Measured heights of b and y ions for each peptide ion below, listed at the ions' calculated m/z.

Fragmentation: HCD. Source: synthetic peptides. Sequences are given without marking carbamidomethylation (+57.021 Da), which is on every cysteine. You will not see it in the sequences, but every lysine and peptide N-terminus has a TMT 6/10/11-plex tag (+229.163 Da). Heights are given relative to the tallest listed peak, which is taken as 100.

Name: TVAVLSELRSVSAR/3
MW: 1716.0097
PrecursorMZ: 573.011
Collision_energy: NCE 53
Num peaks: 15
175.119 66 y1
246.156 8 y2
331.218 48 b1
333.188 11 y3
338.198 1 y6^2+
394.741 9 y7^2+
430.286 67 b2
432.257 8 y4
501.323 100 b3
519.289 22 y5
599.871 1 b9^2+
600.392 33 b4
644.373 2 y12^2+
713.476 6 b5
800.508 2 b6

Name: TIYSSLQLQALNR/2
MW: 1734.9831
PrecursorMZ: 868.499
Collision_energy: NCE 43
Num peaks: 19
175.119 50 y1
289.162 9 y2
331.218 100 b1
402.246 9 y3
444.302 46 b2
473.283 13 y4
601.342 6 y5
607.365 21 b3
694.397 21 b4
714.426 6 y6
781.429 41 b5
842.484 4 y7
894.513 17 b6
955.568 5 y8
1022.572 18 b7
1042.600 5 y9
1129.632 10 y10
1135.656 4 b8
1292.696 8 y11

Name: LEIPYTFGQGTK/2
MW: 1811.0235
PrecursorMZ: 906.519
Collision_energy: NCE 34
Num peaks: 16
343.254 23 b1
376.276 18 y1
472.297 100 b2
477.323 6 y2
534.345 17 y3
585.381 67 b3
662.403 5 y4
719.425 20 y5
845.497 5 b5
866.493 14 y6
946.545 5 b6
967.541 14 y7
1130.604 5 y8
1227.657 66 y9
1340.741 9 y10
1469.784 5 y11

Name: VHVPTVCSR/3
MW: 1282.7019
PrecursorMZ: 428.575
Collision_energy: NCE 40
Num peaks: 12
175.119 14 y1
233.652 21 b2^2+
262.151 6 y2
283.187 1 b3^2+
329.239 97 b1
360.179 8 y6^2+
422.182 15 y3
466.298 100 b2
521.250 22 y4
565.366 6 b3
622.298 31 y5
719.350 27 y6

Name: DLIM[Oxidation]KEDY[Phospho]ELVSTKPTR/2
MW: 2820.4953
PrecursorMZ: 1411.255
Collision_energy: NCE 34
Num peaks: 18
175.119 25 y1
345.197 56 b1
373.219 88 y3
458.281 38 b2
571.365 51 b3
718.401 9 b4
730.477 41 y4
831.525 31 y5
918.557 100 y6
1017.625 21 y7
1052.558 15 y13^2+
1075.659 9 b5
1130.709 22 y8
1204.701 11 b6
1239.160 23 y16^2+
1319.728 24 b7
1324.199 10 b16^2+
1502.782 28 y10

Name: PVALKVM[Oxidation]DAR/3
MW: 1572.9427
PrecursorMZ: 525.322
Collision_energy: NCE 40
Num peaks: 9
175.119 15 y1
246.156 100 y2
361.183 2 y3
426.291 5 b2
484.339 15 b5^2+
497.328 7 b3
533.873 7 b6^2+
610.413 3 b4
664.904 4 b8^2+

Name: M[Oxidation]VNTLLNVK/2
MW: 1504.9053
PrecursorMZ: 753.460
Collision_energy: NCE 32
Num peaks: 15
376.276 100 y1
377.206 46 b1
475.344 43 y2
476.274 19 b2
589.387 83 y3
590.317 9 b3
691.365 21 b4
702.471 75 y4
804.449 21 b5
815.555 44 y5
916.603 25 y6
917.533 18 b6
1030.646 54 y7
1129.714 46 y8
1130.644 25 b8

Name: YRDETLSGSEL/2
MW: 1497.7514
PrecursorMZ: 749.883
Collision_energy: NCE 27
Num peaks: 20
132.102 2 y1
261.145 5 y2
348.177 3 y3
405.198 3 y4
447.730 4 b5^2+
492.230 6 y5
504.272 9 b6^2+
547.788 11 b7^2+
549.335 2 b2
576.298 8 b8^2+
605.314 2 y6
619.814 21 b9^2+
664.362 20 b3
684.336 100 b10^2+
706.362 2 y7
835.404 7 y8
1007.536 5 b6
1094.568 4 b7
1151.589 3 b8
1238.621 4 b9

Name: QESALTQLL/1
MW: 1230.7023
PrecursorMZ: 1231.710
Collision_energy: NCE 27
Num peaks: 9
358.229 13 b1
487.271 28 b2
574.303 18 b3
645.341 43 b4
758.425 81 b5
859.472 53 b6
874.488 1 y8
987.531 76 b7
1100.615 100 b8